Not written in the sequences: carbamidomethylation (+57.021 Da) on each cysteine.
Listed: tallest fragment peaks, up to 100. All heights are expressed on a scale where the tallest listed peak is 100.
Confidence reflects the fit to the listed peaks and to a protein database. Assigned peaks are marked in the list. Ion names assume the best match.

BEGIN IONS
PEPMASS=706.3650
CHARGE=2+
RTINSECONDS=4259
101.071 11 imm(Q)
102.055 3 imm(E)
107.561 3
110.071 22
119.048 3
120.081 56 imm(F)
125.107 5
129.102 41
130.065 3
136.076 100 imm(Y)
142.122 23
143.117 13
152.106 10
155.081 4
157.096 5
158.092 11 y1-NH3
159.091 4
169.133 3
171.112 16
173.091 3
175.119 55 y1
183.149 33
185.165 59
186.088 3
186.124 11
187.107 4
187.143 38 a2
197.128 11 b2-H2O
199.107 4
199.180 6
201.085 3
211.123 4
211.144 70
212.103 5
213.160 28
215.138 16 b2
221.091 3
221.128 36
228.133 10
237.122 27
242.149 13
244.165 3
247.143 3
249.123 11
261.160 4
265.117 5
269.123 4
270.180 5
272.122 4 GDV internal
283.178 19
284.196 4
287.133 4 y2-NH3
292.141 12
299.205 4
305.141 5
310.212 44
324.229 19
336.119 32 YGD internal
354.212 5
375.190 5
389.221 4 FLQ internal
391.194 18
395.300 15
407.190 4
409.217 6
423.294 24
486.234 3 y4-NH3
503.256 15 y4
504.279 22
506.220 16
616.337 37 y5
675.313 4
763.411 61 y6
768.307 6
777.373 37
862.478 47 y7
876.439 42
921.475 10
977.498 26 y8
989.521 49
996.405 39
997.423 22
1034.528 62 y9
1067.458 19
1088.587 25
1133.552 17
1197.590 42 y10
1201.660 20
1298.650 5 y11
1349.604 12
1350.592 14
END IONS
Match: LTYGDVFLQAER (very high)
PTMs: none
Formula: C64H98N16O20
Explained intensity: 38%
Bond coverage: 9 of 11
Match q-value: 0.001
Measured neutral mass: 1410.715 Da
Residues the ladder does not order: Q9-E11

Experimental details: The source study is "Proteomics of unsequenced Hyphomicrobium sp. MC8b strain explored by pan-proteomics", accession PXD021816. The origin of the sample is Hyphomicrobium sp. MC8b. Conditions of this sample: strain: MC8b; material: cells; medium: mineral minimal medium; time: exponential phase; genome: PRJEB40967. The enzyme used for digestion was trypsin. Instrument = Q Exactive HF.